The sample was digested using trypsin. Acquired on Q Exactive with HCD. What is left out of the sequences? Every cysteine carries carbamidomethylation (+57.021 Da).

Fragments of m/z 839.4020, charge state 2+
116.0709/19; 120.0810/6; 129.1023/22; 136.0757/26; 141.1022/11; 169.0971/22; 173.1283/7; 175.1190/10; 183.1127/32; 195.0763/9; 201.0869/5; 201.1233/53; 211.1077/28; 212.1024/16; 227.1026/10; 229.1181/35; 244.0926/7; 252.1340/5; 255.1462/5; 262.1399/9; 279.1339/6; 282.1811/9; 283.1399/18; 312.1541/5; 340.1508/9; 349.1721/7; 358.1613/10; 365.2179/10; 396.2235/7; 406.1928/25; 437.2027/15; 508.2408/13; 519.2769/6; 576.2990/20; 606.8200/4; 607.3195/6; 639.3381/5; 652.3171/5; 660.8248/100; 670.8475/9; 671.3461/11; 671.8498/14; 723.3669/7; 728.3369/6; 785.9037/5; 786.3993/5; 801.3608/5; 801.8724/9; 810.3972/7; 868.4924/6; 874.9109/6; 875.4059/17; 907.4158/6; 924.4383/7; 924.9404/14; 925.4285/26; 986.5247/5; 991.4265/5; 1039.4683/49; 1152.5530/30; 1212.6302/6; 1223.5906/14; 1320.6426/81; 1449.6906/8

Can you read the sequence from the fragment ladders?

Given a precursor m/z of 839.4020 and a charge of 2+, the neutral mass equals 1676.789 Da.

y series, C-terminal end first, starting from the mass of water plus a proton (19.018):
y2 262.1399: +243.1221 = possibly D + K, or R + S
y3 349.1721: +87.0322 = S
y4 406.1928: +57.0207 = G
y5 519.2769: +113.0841 = L/I
y6 576.2990: +57.0221 = G
y7 723.3669: +147.0679 = F
y8 810.3972: +87.0303 = S
y9 925.4285: +115.0313 = a mass that would fit D
y10 1039.4683: +114.0398 = N
y11 1152.5530: +113.0847 = L/I
y12 1223.5906: +71.0376 = A
y13 1320.6426: +97.0520 = P
y14 1449.6906: +129.0480 = E
From: last y ion; to: whole peptide (MH+); difference: 228.11 = possibly D + L/I, or E + V, or M + P

Reading the b ions from the N-terminus, with a proton (1.007) as the start:
b2 229.1181: +228.1108 = possibly D + L/I, or E + V, or M + P
b3 358.1613: +129.0432 = E
b? 639.3381: +281.1768 = an open gap

That gives <228.1108>EPALN<115.0313>SFGLGS<243.1221>; these steps do not settle the rest. Leu and Ile weigh the same, so both are written L.

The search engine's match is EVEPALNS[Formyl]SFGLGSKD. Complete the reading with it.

Gap 228.1108 -> EV (228.111)
Gap 115.0313 -> S[Formyl] (115.027)
Gap 243.1221 -> KD (243.122)
Peptide mass: 1676.789 Da (calculated).

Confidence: 85%
Fragment ions: Imm-F 120.0810, int PA-CO 141.1022, int PA 169.0971, a2 201.1233, b2-H2O 211.1077, int EP 227.1026, b2 229.1181, y2 262.1399, int PAL 282.1811, b3-H2O 340.1508, y3 349.1721, b3 358.1613, int PALN 396.2235, y4 406.1928, b4-H2O 437.2027, b5-H2O 508.2408, y5 519.2769, y6 576.2990, b6 639.3381, y13-NH3(2+) 652.3171, y13(2+) 660.8248, y7 723.3669, y8 810.3972, y9-H2O 907.4158, y9 925.4285, y10 1039.4683, y11 1152.5530, y12 1223.5906, y13 1320.6426, y14 1449.6906